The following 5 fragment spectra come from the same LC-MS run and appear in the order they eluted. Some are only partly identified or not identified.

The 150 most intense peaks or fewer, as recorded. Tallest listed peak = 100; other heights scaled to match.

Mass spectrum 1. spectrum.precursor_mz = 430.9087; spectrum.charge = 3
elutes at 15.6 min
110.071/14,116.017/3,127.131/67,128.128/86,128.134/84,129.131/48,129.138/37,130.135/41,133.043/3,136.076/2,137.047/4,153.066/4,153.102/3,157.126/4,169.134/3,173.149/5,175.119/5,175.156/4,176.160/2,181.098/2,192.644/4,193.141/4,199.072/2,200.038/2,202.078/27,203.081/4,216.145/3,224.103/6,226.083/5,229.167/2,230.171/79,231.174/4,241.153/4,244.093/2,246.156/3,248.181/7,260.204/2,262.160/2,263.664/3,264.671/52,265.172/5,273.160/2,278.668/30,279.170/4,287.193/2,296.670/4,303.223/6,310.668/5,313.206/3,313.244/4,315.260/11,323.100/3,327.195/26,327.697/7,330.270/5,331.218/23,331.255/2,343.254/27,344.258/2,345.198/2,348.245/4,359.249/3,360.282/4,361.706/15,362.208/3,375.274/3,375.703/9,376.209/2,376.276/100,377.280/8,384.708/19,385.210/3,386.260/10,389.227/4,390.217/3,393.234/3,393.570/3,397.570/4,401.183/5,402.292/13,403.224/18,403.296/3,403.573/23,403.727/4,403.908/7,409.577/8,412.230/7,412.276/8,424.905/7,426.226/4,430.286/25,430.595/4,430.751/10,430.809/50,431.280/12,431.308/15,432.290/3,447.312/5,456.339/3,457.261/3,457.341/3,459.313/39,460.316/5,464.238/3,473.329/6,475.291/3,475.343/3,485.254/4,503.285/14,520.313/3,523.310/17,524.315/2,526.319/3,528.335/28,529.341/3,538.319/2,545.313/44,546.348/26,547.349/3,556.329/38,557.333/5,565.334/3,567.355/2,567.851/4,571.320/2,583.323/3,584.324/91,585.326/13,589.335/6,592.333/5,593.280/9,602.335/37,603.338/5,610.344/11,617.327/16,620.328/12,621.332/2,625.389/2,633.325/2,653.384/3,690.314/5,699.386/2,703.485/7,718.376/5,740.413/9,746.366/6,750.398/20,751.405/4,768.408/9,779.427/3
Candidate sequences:
#1 [TMT6plex]-TVDGPS[Dehydrated]M[Oxidation]K[TMT6plex] (0.90)
Modified residues: a TMT 6/10/11-plex tag on the N-terminus, dehydration on S6, oxidation on M7 and a TMT 6/10/11-plex tag on K8; Cleavages seen: 6 of 7
Matched peaks: 127.131 -> reporter | 128.128 -> reporter | 128.134 -> reporter | 129.131 -> reporter | 129.138 -> reporter | 130.135 -> reporter | 224.103 -> internal GPS[Dehydrated] | 230.171 -> intact tag | 231.174 -> intact tag iso1 | 262.160 -> y2^2 | 264.671 -> y3-CH4SO^2 | 265.172 -> y3-CH4SO^2 iso1 | 296.670 -> y3^2 | 303.223 -> a1 | 331.218 -> b1 | 345.198 -> y4^2 | 359.249 -> y1-NH3 | 376.276 -> y1 | 377.280 -> y1 iso1 | 402.292 -> a2 | 403.296 -> a2 iso1 | 409.577 -> p-CH4SO^3 | 412.276 -> b2-H2O | 424.905 -> p-H2O^3 | 459.313 -> y2-CH4SO | 460.316 -> y2-CH4SO iso1 | 523.310 -> y2 | 524.315 -> y2 iso1 | 528.335 -> y3-CH4SO | 529.341 -> y3-CH4SO iso1 | 545.313 -> b3 | 584.324 -> b4-H2O | 585.326 -> b4-H2O iso1 | 592.333 -> y3 | 602.335 -> b4 | 603.338 -> b4 iso1 | 625.389 -> y4-CH4SO | 699.386 -> b5 | 740.413 -> a6 | 750.398 -> b6-H2O | 751.405 -> b6-H2O iso1 | 768.408 -> b6

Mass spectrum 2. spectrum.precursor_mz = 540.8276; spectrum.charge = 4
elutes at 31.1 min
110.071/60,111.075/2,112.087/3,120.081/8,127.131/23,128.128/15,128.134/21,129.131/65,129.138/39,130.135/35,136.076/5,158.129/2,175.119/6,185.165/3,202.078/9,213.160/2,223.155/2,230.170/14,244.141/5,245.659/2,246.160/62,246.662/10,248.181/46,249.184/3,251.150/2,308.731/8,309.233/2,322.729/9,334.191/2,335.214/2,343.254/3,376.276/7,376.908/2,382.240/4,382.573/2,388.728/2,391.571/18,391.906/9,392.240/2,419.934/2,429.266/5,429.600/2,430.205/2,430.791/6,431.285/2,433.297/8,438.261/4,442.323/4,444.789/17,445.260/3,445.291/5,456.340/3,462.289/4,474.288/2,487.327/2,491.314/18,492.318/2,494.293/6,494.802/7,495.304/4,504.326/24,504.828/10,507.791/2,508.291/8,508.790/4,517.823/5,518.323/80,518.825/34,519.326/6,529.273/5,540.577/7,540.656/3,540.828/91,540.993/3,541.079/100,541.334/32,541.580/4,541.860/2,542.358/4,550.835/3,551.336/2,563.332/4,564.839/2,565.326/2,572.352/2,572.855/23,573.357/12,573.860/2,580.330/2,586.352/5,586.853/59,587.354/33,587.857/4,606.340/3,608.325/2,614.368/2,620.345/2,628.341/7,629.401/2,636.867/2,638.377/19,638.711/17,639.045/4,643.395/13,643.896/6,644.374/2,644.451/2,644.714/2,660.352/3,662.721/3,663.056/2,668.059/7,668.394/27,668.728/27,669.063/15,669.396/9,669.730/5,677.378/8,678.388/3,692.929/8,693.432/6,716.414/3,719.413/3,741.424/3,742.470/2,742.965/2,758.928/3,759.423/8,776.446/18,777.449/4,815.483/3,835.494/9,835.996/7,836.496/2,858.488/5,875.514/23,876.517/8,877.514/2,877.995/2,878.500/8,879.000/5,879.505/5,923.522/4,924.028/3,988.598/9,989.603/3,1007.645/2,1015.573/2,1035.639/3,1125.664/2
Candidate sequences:
#1 [TMT6plex]-GK[TMT6plex]PFFHIVVADSRAR via the M+2 peak (0.90)
Modified residues: a TMT 6/10/11-plex tag on the N-terminus and a TMT 6/10/11-plex tag on K2; Cleavages seen: 10 of 14; Source protein: Small ribosomal subunit protein bS16 (rpsP, A0A1Z3W3Z2)
Matched peaks: 110.071 -> immonium H | 111.075 -> immonium H iso1 | 112.087 -> immonium R-NH3 | 120.081 -> immonium F | 127.131 -> reporter | 128.128 -> reporter | 128.134 -> reporter | 129.131 -> reporter | 129.138 -> reporter | 130.135 -> reporter | 175.119 -> y1 | 185.165 -> internal IV-CO | 213.160 -> internal IV | 223.155 -> internal HI-CO | 230.170 -> intact tag | 244.141 -> internal SR | 251.150 -> internal HI | 322.729 -> b2^2 | 391.571 -> b6^3 | 391.906 -> b6^3 iso1 | 392.240 -> b6^3 iso2 | 429.266 -> b7^3 | 429.600 -> b7^3 iso1 | 430.205 -> internal ADSR | 444.789 -> b4^2 | 445.291 -> b4^2 iso1 | 462.289 -> b8^3 | 518.323 -> b5^2 | 518.825 -> b5^2 iso1 | 519.326 -> b5^2 iso2 | 586.853 -> b6^2 | 587.354 -> b6^2 iso1 | 587.857 -> b6^2 iso2 | 638.377 -> b13^3 | 638.711 -> b13^3 iso1 | 639.045 -> b13^3 iso2 | 643.395 -> b7^2 | 643.896 -> b7^2 iso1 | 644.451 -> b2 | 692.929 -> b8^2 | 693.432 -> b8^2 iso1 | 742.470 -> b9^2 | 742.965 -> b9^2 iso1 | 835.494 -> b11^2 | 835.996 -> b11^2 iso1 | 836.496 -> b11^2 iso2 | 1007.645 -> a5 | 1035.639 -> b5

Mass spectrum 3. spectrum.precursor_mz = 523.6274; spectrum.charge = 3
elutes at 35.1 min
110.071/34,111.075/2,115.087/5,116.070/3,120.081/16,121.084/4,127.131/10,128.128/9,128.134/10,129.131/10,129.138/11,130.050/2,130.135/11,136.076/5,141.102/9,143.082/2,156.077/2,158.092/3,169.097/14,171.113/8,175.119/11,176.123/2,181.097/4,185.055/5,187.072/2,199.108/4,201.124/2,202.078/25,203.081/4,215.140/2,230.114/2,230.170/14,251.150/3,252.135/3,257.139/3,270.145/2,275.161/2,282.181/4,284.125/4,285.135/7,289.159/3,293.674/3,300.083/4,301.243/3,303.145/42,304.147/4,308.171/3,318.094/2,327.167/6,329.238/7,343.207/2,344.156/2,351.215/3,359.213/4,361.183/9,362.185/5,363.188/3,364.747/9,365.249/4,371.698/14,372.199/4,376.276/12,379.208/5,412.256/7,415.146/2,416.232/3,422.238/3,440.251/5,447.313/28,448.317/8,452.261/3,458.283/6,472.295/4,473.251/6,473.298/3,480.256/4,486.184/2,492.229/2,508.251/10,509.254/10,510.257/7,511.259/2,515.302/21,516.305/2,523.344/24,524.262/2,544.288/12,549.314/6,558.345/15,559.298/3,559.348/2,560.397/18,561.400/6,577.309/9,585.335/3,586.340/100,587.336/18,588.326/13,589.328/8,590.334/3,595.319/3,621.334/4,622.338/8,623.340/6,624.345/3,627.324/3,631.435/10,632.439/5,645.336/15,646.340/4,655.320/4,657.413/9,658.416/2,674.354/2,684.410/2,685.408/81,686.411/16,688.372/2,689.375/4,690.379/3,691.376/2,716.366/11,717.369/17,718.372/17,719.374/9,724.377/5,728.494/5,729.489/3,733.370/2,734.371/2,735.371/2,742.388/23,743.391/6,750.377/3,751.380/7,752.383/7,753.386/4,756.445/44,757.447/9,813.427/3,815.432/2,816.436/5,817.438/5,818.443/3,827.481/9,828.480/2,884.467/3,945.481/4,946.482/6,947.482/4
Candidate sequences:
#1 [TMT6plex]-VEGAVAAPTAGLHF (0.99)
Modified residues: a TMT 6/10/11-plex tag on the N-terminus; Cleavages seen: 12 of 13; Cleavage: one end was not made by the enzyme
Matched peaks: 110.071 -> immonium H | 111.075 -> immonium H iso1 | 115.087 -> internal AA-CO | 120.081 -> immonium F | 121.084 -> immonium F iso1 | 127.131 -> reporter | 128.128 -> reporter | 128.134 -> reporter | 129.131 -> reporter | 129.138 -> reporter | 130.135 -> reporter | 141.102 -> internal AP-CO | 143.082 -> internal AA | 169.097 -> internal AP | 171.113 -> internal AV | 181.097 -> internal PT-H2O | 187.072 -> internal EG | 199.108 -> internal PT | 230.114 -> internal TAG | 230.170 -> intact tag | 251.150 -> internal LH | 252.135 -> internal APT-H2O | 270.145 -> internal APT | 285.135 -> y2-H2O | 301.243 -> a1 | 303.145 -> y2 | 304.147 -> y2 iso1 | 308.171 -> internal GLH | 327.167 -> internal PTAG | 329.238 -> b1 | 371.698 -> y7^2 | 372.199 -> y7^2 iso1 | 379.208 -> internal AGLH | 416.232 -> y3 | 440.251 -> internal PTAGL | 458.283 -> b2 | 473.251 -> y4 | 515.302 -> b3 | 516.305 -> b3 iso1 | 544.288 -> y5 | 558.345 -> a4 | 559.348 -> a4 iso1 | 577.309 -> internal PTAGLH | 586.340 -> b4 | 627.324 -> y6-H2O | 645.336 -> y6 | 646.340 -> y6 iso1 | 657.413 -> a5 | 658.416 -> a5 iso1 | 685.408 -> b5 | 686.411 -> b5 iso1 | 724.377 -> y7-H2O | 742.388 -> y7 | 743.391 -> y7 iso1 | 756.445 -> b6 | 757.447 -> b6 iso1 | 813.427 -> y8 | 827.481 -> b7 | 828.480 -> b7 iso1 | 884.467 -> y9

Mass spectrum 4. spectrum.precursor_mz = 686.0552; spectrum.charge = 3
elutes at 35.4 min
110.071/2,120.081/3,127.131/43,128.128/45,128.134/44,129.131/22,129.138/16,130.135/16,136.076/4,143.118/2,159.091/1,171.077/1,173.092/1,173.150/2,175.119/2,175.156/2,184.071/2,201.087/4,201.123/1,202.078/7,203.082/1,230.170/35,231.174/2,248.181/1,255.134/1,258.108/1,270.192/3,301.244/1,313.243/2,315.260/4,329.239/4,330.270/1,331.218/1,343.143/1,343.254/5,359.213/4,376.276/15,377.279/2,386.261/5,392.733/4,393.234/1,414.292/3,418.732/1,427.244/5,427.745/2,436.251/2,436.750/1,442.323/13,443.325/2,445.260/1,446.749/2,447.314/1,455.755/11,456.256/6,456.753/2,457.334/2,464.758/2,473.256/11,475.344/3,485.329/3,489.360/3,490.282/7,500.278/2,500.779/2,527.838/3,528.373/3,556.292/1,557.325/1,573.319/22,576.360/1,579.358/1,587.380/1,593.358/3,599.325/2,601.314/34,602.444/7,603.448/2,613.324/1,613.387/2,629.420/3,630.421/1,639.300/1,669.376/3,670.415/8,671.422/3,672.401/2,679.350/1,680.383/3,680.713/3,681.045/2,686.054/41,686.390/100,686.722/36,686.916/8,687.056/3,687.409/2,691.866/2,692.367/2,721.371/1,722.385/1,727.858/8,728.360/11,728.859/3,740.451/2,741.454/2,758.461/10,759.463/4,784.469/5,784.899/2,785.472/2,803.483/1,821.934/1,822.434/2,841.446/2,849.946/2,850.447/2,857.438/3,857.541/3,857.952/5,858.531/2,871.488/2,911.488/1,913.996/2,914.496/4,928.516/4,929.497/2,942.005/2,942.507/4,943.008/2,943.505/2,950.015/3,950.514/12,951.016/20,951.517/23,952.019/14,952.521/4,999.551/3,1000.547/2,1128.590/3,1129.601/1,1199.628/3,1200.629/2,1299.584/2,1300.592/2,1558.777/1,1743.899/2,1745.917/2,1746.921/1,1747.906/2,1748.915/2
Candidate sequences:
#1 [TMT6plex]-VLPMNSGAEAVET[Dehydrated]AVK[TMT6plex] (0.60)
Matched peaks: 127.131 -> reporter | 128.128 -> reporter | 128.134 -> reporter | 129.131 -> reporter | 129.138 -> reporter | 130.135 -> reporter | 230.170 -> intact tag | 231.174 -> intact tag iso1 | 301.244 -> a1 | 329.239 -> b1 | 376.276 -> y1 | 377.279 -> y1 iso1 | 442.323 -> b2 | 443.325 -> b2 iso1 | 457.334 -> y2-H2O | 475.344 -> y2 | 528.373 -> y3-H2O | 629.420 -> y4 | 630.421 -> y4 iso1 | 670.415 -> b4 | 671.422 -> b4 iso1 | 680.383 -> p-NH3^3 | 680.713 -> p-NH3^3 iso1 | 681.045 -> p-NH3^3 iso2 | 686.054 -> p^3 | 686.390 -> p^3 iso1 | 686.722 -> p^3 iso2 | 687.056 -> p^3 iso3 | 740.451 -> y5-H2O | 741.454 -> y5-H2O iso1 | 758.461 -> y5 | 759.463 -> y5 iso1 | 784.469 -> b5 | 785.472 -> b5 iso1 | 871.488 -> b6 | 911.488 -> b7-NH3 | 928.516 -> b7 | 999.551 -> b8 | 1000.547 -> b8 iso1 | 1128.590 -> b9 | 1129.601 -> b9 iso1 | 1199.628 -> b10 | 1200.629 -> b10 iso1

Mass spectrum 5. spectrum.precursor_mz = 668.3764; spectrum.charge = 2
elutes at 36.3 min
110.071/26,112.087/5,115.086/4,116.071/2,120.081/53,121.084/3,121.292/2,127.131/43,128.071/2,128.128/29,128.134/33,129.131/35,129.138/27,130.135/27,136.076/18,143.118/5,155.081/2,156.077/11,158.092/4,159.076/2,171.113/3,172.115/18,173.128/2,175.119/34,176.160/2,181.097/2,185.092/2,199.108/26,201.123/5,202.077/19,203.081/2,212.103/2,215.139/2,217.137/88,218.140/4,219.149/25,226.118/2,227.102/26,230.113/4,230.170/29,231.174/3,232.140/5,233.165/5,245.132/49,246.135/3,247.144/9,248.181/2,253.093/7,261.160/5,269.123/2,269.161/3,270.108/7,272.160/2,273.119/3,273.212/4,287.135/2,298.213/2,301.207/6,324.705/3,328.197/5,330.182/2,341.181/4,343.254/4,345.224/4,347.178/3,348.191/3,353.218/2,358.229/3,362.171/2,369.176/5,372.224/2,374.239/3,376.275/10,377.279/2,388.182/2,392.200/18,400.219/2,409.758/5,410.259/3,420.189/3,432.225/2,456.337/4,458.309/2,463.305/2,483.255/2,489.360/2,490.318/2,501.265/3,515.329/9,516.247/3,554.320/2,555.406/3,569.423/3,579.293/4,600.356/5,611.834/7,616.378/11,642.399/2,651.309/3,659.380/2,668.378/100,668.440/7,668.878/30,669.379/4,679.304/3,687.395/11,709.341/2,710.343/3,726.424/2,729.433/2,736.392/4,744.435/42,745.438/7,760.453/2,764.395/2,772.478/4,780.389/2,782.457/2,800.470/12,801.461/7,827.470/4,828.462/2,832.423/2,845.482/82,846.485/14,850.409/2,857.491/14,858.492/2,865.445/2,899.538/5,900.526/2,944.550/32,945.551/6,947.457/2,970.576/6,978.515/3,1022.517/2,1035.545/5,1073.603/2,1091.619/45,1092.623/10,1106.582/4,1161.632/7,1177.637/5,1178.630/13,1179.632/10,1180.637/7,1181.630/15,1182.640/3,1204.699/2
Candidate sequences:
#1 MIFVTGATGILGR (0.99)
Modified residues: none; Cleavages seen: 11 of 12; Source protein: NAD-dependent epimerase/dehydratase family protein (EU348_03700, A0A411DIW4)
Matched peaks: 112.087 -> immonium R-NH3 | 120.081 -> immonium F | 121.084 -> immonium F iso1 | 127.131 -> reporter | 128.128 -> reporter | 128.134 -> reporter | 129.131 -> reporter | 129.138 -> reporter | 130.135 -> reporter | 143.118 -> internal GI-CO | 158.092 -> y1-NH3 | 159.076 -> internal TG | 171.113 -> internal GI | 173.128 -> internal VT-CO | 175.119 -> y1 | 201.123 -> internal VT | 212.103 -> internal TGA-H2O | 217.137 -> a2 | 218.140 -> a2 iso1 | 219.149 -> internal FV-CO | 230.113 -> internal TGA | 232.140 -> y2 | 233.165 -> internal IF-CO | 245.132 -> b2 | 246.135 -> b2 iso1 | 247.144 -> internal FV | 261.160 -> internal IF | 272.160 -> internal TGI | 287.135 -> internal GATG | 328.197 -> y3-NH3 | 330.182 -> internal FVT-H2O | 345.224 -> y3 | 348.191 -> internal FVT | 392.200 -> b3 | 458.309 -> y4 | 515.329 -> y5 | 616.378 -> y6 | 668.378 -> p^2 | 668.878 -> p^2 iso1 | 669.379 -> p^2 iso2 | 726.424 -> y8-H2O | 744.435 -> y8 | 745.438 -> y8 iso1 | 827.470 -> y9-H2O | 828.462 -> y9-NH3 | 845.482 -> y9 | 846.485 -> y9 iso1 | 944.550 -> y10 | 945.551 -> y10 iso1 | 1073.603 -> y11-H2O | 1091.619 -> y11 | 1092.623 -> y11 iso1 | 1161.632 -> b12 | 1204.699 -> y12

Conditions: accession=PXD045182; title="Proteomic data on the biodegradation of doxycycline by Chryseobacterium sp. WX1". Species of origin: Chryseobacterium sp. P567. Peptides were produced with trypsin as the protease. How were the spectra acquired? On Orbitrap Exploris 480, using HCD.